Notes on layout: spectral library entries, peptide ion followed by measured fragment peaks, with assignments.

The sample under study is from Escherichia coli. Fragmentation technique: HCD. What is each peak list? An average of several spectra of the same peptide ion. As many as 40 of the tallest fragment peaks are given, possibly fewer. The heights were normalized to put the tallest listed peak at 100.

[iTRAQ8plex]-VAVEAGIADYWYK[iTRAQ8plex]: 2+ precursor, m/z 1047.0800
<peaks>
136.0766 = 23 = Imm-Y
139.0875 = 17
141.0937 = 12
141.1033 = 11
143.1007 = 25
145.1009 = 26
145.1105 = 15
147.1090 = 22
149.1174 = 16
159.0926 = 23 = Imm-W
161.1114 = 8
163.1119 = 11
201.1843 = 54
203.1848 = 15
205.1913 = 18
219.1945 = 36
221.1953 = 9
223.2020 = 13
304.2285 = 9
305.2104 = 36 = tag ion
376.2858 = 18 = a1
404.2805 = 100 = b1
447.3221 = 9 = a2
451.3179 = 50 = y1
476.3213 = 11
546.3903 = 8 = a3
574.3872 = 33 = b3
614.3821 = 28 = y2
703.4308 = 28 = b4
774.4705 = 17 = b5
800.4643 = 14 = y3
831.4910 = 26 = b6
944.5758 = 15 = b7
963.5263 = 16 = y4
1130.6396 = 24 = b9
1149.5865 = 8 = y6
1293.7048 = 11 = b10
1319.6923 = 7 = y8
1689.8688 = 8 = y12
1788.9410 = 13
</peaks>
Assignment confidence: near certain, 99%

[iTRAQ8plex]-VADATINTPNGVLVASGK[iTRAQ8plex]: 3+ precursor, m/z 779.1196
<peaks>
110.0722 = 33
139.0875 = 22
143.1007 = 32
145.1013 = 34
147.1094 = 28
166.1027 = 27
185.1660 = 20
201.1842 = 80
203.1847 = 26
205.1913 = 32
212.1039 = 50 = int. PN
219.1944 = 80
221.1954 = 25
223.2021 = 28
269.1260 = 88 = int. PNG
305.2114 = 41 = tag ion
323.1737 = 31
340.1998 = 34
368.1941 = 26 = int. PNGV
404.2806 = 58 = b1
451.3179 = 61 = y1
475.3190 = 22 = b2
508.3412 = 59 = y2
545.8066 = 20
590.3455 = 40 = b3
595.3731 = 72 = y3
661.3843 = 36 = b4
666.4109 = 100 = y4
671.3574 = 29
679.3818 = 31
679.8679 = 37
744.4210 = 30 = b5-H2O
762.4330 = 65 = b5
765.4812 = 51 = y5
857.5104 = 19 = b6-H2O
875.5154 = 43 = b6
878.5668 = 44 = y6
989.5613 = 51 = b7
1072.5979 = 19 = b8-H2O
1090.6097 = 66 = b8
</peaks>
Assignment confidence: near certain, 99%